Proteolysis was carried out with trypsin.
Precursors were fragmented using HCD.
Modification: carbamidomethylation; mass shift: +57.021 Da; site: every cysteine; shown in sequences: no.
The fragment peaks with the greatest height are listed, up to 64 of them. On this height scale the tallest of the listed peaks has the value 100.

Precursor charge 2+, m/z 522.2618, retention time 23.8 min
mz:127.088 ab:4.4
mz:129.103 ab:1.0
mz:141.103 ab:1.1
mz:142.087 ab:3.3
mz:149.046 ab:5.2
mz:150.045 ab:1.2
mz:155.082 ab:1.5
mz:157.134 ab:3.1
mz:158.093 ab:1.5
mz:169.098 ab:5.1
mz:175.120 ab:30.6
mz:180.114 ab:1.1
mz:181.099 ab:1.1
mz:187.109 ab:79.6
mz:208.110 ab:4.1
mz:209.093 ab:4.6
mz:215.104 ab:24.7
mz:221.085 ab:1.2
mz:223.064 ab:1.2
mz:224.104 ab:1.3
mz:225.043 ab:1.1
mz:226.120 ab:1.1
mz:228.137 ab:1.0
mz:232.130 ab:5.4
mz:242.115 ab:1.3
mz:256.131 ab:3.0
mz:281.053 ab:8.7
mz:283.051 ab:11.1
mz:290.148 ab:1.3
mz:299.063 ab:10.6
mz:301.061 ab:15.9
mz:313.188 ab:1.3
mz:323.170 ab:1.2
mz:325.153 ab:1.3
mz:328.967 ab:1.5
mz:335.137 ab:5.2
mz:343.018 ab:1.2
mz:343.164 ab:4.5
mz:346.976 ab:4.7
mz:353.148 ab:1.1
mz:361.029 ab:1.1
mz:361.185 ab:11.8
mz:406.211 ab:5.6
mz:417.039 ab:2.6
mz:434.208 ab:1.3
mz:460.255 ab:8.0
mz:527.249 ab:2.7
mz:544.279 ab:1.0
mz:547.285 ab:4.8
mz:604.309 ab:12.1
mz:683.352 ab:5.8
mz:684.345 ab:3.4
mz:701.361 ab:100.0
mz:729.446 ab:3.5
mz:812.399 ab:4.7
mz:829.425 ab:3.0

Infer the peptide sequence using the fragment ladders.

Precursor record: m/z 522.2618 | charge 2+ | neutral mass 1042.509 Da.

Reading the y ions from the C-terminus, with water plus a proton (19.018) as the start:
y1 175.120: +156.102 = R
y2 290.148: +115.028 = D
y3 361.185: +71.037 = A
y4 460.255: +99.070 = V
y5 547.285: +87.030 = S
y6 604.309: +57.024 = G
y7 701.361: +97.052 = P
y8 829.425: +128.064 = Q
The whole peptide (MH+) lies 214.09 above the last y ion, matching perhaps D + V (order unknown)

Reading from the N-terminal end, the b series starts at a proton (1.007):
b2 215.104: +214.097 = perhaps D + V (order unknown)
b3 343.164: +128.060 = Q

So far the sequence reads [214.097]QPGSVADR, with masses in place of the unread parts.

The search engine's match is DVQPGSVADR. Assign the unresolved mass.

Gap 214.097 -> DV (214.095)
The peptide's calculated mass is 1042.504 Da.

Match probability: 0.99
Matched peaks: y1 (175.12) | y2 (290.15) | y3 (361.19) | y4 (460.26) | y5 (547.29) | y6 (604.31) | y7 (701.36) | y8 (829.43) | b2 (215.10) | b3 (343.16) | y1-NH3 (158.09) | y7-H2O (683.35) | y8-NH3 (812.40) | y8-H2O++ (406.21) | b3-H2O (325.15) | a2 (187.11) | int. PG-CO (127.09) | int. PG (155.08) | int. PGS-H2O (224.10) | int. QP (226.12) | int. VQ (228.14) | int. PGS (242.12) | int. PGSVAD (527.25)